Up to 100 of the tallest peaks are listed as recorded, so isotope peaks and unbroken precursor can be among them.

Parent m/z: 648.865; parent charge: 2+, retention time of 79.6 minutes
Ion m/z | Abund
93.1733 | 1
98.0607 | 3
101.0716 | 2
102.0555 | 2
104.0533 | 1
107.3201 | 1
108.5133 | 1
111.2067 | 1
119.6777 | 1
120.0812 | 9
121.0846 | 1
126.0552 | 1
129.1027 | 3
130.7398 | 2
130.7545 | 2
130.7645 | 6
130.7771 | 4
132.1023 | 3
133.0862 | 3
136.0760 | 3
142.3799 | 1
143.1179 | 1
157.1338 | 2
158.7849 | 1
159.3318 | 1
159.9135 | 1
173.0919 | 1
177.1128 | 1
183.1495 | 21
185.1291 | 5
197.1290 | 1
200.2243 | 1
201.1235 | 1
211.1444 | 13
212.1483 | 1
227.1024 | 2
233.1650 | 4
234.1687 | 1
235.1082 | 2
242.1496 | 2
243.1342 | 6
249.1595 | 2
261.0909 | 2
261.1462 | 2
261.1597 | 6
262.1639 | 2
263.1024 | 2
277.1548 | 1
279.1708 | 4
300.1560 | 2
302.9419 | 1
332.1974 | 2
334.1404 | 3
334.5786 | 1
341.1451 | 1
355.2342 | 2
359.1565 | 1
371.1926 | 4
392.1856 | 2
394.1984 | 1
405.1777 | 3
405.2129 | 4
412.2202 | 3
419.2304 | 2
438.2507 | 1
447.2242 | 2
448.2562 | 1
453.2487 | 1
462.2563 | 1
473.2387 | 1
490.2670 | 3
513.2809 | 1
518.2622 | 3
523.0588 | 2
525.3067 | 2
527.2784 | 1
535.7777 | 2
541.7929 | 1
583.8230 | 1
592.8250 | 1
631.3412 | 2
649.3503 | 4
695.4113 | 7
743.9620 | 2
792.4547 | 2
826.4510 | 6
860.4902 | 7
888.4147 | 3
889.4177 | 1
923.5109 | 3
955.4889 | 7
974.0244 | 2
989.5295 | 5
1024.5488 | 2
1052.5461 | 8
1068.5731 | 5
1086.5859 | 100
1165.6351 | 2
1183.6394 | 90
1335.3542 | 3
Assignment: LPPEGKLGIMEL, probability 0.95
PTMs: none
Formula: C59H101N13O17S
Monoisotopic mass: 1295.7159 Da
Share of listed intensity explained: 60%
Backbone bonds with an ion: 8 of 11
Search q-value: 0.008
From protein: Cytochrome c oxidase subunit 8A, mitochondrial (COX8A, P10176)
Location: 29-40
Measured neutral mass: 1295.715 Da
Stretches of unproven order: G5-G8
Peak assignments: immonium E (102.0555) | immonium M (104.0533) | y1+ (132.1023) | a2+ (183.1495) | b2+ (211.1444) | b2+ isotope (212.1483) | internal PE (227.1024) | y2-H2O+ (243.1342) | internal ME (261.0909) | y2+ (261.1462) | y3+ (392.1856) | internal PEGK (412.2202) | b4-H2O+ (419.2304) | internal PEGKL (525.3067) | b8+ (792.4547) | y8+ (860.4902) | y9+ (989.5295) | y10-H2O+ (1068.5731) | y10+ (1086.5859) | b11+ (1165.6351) | y11+ (1183.6394)

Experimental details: Origin (species): Homo sapiens. Data were acquired on peptides that had not been treated with a protease. The data come from Q Exactive HF.